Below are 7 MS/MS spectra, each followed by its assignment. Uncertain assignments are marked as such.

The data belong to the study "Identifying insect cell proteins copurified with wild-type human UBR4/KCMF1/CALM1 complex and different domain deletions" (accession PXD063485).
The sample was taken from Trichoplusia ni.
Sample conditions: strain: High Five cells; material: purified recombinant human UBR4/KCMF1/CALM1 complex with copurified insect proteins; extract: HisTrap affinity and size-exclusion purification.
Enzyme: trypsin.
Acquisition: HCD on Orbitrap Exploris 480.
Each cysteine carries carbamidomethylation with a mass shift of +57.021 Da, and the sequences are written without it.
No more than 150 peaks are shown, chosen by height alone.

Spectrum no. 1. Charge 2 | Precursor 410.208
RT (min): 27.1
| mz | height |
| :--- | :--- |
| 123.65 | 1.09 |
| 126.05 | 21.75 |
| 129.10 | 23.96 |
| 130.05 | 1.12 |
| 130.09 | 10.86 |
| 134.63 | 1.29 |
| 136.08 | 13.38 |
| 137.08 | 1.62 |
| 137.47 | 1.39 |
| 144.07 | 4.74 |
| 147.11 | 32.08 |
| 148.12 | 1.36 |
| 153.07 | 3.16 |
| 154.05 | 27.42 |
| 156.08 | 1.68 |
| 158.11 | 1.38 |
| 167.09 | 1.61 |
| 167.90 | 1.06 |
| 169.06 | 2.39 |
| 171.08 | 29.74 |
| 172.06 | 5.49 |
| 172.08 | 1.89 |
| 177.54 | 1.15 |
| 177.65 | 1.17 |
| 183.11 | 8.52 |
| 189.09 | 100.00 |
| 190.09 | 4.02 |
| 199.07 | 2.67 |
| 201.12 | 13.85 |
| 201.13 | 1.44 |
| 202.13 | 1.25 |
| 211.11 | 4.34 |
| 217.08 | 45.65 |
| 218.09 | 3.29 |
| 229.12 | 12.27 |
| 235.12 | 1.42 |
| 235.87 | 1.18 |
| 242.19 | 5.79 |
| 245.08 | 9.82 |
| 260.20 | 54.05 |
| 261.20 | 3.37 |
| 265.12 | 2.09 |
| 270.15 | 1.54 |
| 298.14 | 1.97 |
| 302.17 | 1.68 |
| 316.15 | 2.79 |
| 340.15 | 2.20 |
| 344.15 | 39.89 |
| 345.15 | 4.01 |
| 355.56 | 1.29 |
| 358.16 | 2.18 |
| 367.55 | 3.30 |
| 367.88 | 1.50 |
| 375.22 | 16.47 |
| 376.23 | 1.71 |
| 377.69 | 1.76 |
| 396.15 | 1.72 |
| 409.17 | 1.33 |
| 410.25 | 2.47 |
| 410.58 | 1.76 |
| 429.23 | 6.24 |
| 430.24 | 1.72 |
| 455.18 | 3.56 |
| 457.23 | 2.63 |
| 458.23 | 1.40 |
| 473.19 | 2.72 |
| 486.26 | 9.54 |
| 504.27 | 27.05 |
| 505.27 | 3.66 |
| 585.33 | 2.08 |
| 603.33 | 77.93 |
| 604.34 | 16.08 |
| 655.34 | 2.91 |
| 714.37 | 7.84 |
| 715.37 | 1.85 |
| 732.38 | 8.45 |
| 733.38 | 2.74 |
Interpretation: SEVEDLK
Assignment confidence: 0.95
Alternative assignments: none
PTMs: none | Calculated monoisotopic mass: 818.4022 Da | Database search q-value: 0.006 | Protein match: Dynactin subunit 1 (LOC113492373, A0A7E5VBP3) | Measured neutral mass: 818.401 Da
Matched peaks:
147.11 → y1
260.20 → y2
375.22 → y3
504.27 → y4
603.33 → y5
302.17 → y5²⁺
732.38 → y6
217.08 → b2
316.15 → b3
129.10 → y1-H2O
130.09 → y1-NH3
242.19 → y2-H2O
486.26 → y4-H2O
585.33 → y5-H2O
714.37 → y6-H2O
199.07 → b2-H2O
298.14 → b3-H2O
189.09 → a2
201.12 → int(EV-CO)
211.11 → int(EV-H2O)
229.12 → int(EV)
245.08 → int(ED)
340.15 → int(EVE-H2O)
344.15 → int(VED)
358.16 → int(EVE)
457.23 → int(VEDL)
473.19 → int(EVED)
148.12 → y1 13C
190.09 → a2 13C
202.13 → int(EV-CO) 13C
218.09 → b2 13C
261.20 → y2 13C
345.15 → int(VED) 13C
376.23 → y3 13C
458.23 → int(VEDL) 13C
505.27 → y4 13C
604.34 → y5 13C
715.37 → y6-H2O 13C
733.38 → y6 13C

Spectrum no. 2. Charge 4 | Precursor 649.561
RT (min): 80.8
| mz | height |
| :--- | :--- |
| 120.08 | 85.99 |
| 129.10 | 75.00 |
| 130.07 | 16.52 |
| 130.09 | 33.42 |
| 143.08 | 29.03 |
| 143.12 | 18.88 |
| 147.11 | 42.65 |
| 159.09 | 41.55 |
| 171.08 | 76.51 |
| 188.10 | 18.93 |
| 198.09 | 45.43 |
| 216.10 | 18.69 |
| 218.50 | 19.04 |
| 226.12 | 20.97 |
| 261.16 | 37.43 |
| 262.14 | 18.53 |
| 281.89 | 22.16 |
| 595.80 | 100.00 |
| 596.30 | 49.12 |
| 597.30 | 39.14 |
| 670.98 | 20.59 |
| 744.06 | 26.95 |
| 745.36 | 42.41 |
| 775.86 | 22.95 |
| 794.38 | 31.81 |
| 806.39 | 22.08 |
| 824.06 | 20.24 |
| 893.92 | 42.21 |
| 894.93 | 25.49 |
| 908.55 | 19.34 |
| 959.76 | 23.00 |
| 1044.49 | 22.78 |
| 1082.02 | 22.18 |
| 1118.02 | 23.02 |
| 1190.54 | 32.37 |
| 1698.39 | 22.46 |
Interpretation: unassigned
Measured neutral mass: 2594.215 Da

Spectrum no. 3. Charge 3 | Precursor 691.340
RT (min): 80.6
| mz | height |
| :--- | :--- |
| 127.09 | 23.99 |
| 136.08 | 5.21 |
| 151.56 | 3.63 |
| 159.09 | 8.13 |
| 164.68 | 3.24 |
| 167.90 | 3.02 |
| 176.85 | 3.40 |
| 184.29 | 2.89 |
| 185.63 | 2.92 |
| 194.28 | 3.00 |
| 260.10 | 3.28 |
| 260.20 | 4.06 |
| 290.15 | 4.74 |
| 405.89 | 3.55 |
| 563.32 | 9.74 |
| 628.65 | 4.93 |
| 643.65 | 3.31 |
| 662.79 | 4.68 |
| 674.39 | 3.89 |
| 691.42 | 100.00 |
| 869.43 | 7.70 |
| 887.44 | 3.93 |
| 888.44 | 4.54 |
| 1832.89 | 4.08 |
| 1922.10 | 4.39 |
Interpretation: no reliable match
Measured neutral mass: 2070.998 Da

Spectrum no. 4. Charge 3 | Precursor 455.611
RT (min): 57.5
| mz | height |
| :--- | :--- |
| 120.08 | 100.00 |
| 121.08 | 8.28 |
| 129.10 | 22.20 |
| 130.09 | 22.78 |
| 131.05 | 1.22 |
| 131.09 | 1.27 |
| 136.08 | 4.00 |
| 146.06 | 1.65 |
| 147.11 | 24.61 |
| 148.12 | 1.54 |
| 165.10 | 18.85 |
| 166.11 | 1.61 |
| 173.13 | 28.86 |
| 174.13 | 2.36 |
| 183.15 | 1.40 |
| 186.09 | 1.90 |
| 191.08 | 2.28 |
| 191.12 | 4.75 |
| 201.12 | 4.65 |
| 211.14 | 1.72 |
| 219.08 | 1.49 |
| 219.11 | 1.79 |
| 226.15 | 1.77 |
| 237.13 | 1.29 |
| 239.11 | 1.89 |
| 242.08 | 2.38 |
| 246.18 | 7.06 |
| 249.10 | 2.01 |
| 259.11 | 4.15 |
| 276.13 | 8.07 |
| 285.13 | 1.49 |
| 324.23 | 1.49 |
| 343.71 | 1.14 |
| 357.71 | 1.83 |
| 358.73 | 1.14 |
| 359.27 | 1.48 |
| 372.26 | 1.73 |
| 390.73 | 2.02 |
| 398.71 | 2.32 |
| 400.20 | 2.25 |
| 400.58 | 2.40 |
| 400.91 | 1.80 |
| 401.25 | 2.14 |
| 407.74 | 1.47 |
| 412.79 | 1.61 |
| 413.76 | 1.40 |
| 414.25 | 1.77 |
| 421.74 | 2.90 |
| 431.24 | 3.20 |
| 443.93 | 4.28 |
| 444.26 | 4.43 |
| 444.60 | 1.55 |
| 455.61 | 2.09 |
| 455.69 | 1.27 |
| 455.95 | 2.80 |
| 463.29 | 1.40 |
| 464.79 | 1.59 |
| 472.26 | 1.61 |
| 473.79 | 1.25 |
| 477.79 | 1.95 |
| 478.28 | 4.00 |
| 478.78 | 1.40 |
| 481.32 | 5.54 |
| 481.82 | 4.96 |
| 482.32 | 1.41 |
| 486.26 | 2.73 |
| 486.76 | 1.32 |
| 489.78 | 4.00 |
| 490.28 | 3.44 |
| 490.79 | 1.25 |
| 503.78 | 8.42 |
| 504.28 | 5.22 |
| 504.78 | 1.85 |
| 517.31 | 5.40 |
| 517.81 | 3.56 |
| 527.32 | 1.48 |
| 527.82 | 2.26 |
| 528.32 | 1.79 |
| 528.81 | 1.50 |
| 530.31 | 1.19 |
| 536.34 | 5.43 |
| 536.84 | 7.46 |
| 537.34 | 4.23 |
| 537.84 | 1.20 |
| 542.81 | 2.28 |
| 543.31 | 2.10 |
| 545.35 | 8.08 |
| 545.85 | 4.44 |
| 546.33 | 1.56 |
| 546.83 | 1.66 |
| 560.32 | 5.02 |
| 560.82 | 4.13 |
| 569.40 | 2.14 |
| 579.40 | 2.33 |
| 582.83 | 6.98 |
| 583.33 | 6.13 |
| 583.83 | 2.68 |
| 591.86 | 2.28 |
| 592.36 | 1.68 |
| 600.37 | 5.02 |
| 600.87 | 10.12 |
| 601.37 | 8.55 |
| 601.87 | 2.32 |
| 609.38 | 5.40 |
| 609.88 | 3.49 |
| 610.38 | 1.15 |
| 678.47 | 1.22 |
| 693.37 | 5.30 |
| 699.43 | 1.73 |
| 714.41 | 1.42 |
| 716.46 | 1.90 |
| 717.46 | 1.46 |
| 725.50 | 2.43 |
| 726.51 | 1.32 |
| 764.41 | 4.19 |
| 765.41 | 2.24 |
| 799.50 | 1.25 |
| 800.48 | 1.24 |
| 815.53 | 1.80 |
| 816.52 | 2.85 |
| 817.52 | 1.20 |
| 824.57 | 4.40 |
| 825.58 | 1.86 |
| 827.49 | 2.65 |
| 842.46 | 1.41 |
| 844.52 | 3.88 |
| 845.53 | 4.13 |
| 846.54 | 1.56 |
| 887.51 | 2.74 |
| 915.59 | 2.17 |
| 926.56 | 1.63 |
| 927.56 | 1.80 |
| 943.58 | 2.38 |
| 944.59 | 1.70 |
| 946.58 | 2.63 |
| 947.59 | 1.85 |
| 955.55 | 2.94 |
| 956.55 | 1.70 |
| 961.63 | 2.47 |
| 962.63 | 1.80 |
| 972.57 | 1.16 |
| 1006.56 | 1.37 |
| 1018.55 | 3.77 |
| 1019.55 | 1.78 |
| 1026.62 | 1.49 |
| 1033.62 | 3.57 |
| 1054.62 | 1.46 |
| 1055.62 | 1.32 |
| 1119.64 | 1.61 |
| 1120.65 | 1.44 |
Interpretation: no reliable match
Measured neutral mass: 1363.811 Da

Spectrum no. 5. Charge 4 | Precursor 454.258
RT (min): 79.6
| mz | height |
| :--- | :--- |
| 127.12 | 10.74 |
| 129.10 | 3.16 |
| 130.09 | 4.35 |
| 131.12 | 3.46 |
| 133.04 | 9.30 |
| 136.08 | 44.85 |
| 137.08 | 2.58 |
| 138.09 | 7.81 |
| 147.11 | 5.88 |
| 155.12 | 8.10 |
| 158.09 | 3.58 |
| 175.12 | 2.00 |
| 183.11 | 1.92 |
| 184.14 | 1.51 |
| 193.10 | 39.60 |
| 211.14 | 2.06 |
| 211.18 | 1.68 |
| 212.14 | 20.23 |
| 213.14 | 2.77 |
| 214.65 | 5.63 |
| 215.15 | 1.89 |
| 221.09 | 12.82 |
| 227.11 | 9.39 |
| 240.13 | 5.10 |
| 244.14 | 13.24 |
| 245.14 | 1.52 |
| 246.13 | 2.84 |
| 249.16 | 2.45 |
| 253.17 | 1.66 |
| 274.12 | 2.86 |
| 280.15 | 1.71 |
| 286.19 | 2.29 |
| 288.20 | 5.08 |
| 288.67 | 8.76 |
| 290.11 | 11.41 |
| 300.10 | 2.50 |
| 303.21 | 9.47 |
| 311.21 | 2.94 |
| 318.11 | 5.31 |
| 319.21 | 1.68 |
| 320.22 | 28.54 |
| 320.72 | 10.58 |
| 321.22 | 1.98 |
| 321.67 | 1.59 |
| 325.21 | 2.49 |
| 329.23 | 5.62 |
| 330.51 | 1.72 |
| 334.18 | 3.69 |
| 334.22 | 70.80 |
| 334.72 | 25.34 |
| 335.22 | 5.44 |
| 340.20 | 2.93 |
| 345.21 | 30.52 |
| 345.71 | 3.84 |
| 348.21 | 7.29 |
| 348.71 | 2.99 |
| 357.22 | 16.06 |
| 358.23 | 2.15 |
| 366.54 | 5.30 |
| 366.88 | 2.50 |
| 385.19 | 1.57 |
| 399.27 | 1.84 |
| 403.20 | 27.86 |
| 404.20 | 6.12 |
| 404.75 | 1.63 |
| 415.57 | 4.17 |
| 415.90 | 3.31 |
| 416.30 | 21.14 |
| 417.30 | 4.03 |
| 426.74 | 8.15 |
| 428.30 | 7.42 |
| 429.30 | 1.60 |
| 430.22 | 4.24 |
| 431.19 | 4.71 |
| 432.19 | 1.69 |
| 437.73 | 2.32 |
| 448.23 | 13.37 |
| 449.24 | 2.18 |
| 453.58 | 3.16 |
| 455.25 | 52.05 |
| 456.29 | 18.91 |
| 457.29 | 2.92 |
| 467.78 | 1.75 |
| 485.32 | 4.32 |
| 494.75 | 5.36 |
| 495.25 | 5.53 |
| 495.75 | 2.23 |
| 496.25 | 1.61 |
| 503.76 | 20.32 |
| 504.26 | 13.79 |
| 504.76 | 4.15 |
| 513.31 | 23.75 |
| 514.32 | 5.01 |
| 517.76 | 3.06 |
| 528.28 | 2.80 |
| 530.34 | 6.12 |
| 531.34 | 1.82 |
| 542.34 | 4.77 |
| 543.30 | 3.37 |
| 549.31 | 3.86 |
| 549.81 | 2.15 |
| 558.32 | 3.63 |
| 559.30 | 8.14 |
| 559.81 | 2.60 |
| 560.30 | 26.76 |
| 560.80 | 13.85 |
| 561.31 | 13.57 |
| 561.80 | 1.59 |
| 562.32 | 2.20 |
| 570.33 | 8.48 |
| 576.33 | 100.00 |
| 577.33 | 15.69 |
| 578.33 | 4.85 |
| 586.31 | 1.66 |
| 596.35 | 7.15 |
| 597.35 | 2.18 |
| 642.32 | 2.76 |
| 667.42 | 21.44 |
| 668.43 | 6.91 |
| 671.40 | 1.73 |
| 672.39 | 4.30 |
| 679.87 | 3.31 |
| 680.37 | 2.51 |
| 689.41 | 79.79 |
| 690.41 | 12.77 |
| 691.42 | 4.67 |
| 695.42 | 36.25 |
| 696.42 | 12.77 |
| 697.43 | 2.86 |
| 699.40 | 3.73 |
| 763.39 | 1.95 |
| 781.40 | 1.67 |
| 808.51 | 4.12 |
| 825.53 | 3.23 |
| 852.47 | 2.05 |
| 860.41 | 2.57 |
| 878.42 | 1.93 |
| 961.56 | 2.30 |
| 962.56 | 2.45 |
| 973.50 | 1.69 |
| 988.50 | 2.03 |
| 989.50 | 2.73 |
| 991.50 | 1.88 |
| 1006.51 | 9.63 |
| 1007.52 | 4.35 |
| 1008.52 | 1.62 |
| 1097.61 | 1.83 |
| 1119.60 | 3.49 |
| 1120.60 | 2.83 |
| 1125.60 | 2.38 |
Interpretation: no confident match
Measured neutral mass: 1813.003 Da

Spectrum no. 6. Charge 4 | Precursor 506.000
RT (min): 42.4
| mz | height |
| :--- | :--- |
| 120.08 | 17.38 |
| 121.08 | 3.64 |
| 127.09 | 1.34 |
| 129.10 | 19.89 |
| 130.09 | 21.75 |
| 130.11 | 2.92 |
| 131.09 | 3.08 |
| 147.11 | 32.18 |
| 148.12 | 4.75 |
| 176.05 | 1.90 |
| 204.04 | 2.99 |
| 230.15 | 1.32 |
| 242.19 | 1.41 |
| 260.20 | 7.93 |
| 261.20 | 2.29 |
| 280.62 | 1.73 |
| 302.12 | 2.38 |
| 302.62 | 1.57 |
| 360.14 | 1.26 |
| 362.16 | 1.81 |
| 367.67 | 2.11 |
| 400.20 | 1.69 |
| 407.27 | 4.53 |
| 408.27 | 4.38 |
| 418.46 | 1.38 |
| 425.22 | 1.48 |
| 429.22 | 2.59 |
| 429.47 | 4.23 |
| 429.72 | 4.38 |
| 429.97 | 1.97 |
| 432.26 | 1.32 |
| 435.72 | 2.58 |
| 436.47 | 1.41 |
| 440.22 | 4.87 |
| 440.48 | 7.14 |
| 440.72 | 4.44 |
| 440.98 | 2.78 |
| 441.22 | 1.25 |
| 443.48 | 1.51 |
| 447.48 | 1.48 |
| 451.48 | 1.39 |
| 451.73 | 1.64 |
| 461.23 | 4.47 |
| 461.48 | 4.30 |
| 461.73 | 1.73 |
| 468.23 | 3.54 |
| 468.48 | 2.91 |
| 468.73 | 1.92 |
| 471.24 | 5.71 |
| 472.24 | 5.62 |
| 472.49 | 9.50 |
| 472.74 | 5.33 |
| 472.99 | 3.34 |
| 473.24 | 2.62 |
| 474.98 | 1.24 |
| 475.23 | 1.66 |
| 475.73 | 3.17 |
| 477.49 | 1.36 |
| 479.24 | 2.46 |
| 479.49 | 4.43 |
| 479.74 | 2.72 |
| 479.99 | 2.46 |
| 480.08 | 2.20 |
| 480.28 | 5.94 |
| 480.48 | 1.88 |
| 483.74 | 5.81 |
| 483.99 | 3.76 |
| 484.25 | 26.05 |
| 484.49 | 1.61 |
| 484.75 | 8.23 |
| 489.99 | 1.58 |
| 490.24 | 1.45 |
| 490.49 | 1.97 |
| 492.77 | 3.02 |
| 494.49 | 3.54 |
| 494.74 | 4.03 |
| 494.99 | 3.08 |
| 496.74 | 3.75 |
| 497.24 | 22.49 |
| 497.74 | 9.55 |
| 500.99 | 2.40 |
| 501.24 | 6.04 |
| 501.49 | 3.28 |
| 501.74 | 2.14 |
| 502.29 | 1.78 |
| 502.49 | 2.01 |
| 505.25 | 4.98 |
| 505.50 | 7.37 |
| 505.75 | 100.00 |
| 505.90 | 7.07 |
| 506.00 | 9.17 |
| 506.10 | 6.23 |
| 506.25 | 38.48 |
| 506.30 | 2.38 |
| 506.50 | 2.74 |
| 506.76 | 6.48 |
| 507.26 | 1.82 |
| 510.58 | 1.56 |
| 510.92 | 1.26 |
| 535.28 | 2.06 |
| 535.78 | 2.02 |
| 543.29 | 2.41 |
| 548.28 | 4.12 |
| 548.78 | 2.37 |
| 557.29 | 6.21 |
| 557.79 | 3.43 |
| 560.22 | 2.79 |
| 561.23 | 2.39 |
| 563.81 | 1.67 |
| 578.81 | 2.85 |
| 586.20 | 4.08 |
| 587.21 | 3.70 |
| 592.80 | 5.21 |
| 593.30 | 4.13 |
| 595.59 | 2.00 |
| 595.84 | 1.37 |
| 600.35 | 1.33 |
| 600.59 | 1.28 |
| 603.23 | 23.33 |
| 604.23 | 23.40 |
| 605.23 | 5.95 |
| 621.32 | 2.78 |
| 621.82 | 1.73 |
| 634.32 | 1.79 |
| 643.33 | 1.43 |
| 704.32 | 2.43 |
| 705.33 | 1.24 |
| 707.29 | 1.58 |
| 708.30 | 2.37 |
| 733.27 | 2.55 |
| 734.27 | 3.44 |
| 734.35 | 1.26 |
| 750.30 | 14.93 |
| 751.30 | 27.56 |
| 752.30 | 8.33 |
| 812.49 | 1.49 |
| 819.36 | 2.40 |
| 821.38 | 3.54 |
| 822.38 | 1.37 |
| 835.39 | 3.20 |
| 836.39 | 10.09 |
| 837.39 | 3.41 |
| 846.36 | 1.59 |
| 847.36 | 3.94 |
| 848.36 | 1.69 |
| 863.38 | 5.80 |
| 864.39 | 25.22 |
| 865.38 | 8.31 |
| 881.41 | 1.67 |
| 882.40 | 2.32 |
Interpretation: unassigned
Measured neutral mass: 2019.971 Da

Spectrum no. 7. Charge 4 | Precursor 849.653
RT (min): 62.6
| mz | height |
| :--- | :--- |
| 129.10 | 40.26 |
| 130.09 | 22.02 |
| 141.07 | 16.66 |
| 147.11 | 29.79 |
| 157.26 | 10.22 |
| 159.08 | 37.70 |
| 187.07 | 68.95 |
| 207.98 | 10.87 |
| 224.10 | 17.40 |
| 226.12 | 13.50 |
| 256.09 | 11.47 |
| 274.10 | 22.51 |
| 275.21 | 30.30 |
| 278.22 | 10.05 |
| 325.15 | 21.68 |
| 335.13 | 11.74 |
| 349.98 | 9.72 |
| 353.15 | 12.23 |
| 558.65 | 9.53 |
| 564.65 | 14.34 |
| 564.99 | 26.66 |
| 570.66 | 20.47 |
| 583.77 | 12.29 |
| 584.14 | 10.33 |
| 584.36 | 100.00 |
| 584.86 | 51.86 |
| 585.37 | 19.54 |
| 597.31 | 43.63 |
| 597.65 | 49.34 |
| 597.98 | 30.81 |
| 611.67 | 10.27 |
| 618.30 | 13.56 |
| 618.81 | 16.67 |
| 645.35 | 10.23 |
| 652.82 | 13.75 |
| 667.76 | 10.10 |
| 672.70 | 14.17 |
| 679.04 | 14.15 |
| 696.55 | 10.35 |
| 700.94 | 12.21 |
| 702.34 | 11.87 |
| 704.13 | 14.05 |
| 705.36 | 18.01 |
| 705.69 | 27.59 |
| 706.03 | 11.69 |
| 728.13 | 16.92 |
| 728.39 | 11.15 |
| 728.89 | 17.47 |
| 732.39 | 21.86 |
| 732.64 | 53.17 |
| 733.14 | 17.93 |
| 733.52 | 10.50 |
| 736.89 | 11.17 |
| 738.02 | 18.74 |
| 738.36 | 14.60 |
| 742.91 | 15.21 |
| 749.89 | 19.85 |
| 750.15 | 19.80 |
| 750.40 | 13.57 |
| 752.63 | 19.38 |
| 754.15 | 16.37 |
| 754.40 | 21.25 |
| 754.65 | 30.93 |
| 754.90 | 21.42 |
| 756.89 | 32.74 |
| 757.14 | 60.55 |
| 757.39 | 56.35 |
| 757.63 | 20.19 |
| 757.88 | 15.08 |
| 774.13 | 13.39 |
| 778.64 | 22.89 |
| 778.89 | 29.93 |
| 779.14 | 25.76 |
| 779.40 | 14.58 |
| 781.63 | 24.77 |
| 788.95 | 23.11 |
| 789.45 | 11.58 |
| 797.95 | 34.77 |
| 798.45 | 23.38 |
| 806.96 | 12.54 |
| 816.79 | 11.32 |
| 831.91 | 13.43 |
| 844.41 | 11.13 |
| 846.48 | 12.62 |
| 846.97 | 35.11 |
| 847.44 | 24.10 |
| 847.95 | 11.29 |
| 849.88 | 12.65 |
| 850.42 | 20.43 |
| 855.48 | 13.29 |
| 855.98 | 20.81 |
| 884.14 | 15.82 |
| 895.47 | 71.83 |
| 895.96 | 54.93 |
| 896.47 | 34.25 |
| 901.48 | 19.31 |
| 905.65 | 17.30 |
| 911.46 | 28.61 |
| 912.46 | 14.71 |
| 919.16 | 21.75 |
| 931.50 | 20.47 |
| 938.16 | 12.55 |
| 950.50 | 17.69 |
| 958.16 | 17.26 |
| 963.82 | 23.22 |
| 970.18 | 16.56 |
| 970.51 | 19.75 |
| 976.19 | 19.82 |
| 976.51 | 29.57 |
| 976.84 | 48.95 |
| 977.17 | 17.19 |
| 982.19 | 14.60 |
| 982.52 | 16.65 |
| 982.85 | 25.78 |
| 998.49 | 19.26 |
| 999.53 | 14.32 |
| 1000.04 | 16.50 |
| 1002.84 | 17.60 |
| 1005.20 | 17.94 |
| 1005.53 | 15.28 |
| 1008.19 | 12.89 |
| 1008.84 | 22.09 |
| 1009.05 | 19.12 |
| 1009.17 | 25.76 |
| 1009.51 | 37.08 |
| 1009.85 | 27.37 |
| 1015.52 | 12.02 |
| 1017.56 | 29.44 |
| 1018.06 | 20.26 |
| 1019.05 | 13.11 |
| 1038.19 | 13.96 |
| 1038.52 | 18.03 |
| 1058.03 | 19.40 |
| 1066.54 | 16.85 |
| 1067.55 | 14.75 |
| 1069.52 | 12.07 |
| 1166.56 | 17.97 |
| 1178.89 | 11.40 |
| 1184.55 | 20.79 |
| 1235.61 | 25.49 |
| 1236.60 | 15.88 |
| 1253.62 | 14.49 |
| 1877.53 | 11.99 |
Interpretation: not identified
Measured neutral mass: 3394.583 Da